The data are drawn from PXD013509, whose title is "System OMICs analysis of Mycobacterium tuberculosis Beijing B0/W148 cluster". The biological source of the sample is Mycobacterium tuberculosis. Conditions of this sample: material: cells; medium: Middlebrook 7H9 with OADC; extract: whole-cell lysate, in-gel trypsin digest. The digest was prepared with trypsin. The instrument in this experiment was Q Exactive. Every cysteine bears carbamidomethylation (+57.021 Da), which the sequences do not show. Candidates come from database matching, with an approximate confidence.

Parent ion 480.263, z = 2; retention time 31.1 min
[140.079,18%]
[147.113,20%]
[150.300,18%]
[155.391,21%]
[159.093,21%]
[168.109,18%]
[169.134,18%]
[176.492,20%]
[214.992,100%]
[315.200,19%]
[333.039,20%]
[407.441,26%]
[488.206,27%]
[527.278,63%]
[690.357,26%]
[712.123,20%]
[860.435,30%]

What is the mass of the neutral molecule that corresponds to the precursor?
958.511 Da, calculated as (m/z − 1.00728) × 2.

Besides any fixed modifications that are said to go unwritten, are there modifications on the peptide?
No, none.

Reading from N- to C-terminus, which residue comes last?
K (lysine).

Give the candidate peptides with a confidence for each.
VGLYPDAPK
Estimated confidence: 99%
Could also be: -

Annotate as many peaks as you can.
y1 147.113, y3 315.200, y5 527.278, y6 690.357, y8 860.435

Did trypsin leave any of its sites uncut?
There are none.

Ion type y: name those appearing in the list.
y1, y3, y5, y6 and y8.